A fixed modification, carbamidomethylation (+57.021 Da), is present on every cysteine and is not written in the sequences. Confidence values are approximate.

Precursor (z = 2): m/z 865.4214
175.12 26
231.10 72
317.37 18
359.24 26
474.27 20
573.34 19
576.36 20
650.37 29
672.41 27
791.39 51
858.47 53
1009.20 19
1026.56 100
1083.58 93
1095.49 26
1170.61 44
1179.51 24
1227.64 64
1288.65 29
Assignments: y1+ at 175.12 | y3+ at 359.24 | y4+ at 474.27 | y5+ at 573.34 | y6+ at 672.41 | y8+ at 858.47 | y10+ at 1026.56 | y11+ at 1083.58 | y12+ at 1170.61 | y13+ at 1227.64
First choice: VDGSGSGSGPAGEVVDAIR
Estimated confidence: 99%
Other possibilities: n/a
Elemental formula: C70H116N22O29
Monoisotopic mass: 1728.8279 Da
Precursor mass error: +0.2 ppm
Explained intensity: 62%
Cleavages seen: 10 of 18
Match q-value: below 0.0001
Source protein: Putative short-chain type dehydrogenase/reductase (FEAC_14920, A0A0D8FTW6)
Residues: 43-61
Termini: one end was not made by the enzyme
Residues whose order the peaks leave open: V1-S6, P10-A11, G12-E13, A17-I18

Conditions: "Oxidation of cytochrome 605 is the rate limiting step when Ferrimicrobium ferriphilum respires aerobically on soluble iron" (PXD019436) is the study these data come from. The sample under study is from Ferrimicrobium acidiphilum DSM 19497. Experimental condition: strain: DSM 19497; material: cells. The sample was digested using trypsin. The fragmentation method was HCD, and the measurements were made on Orbitrap Fusion.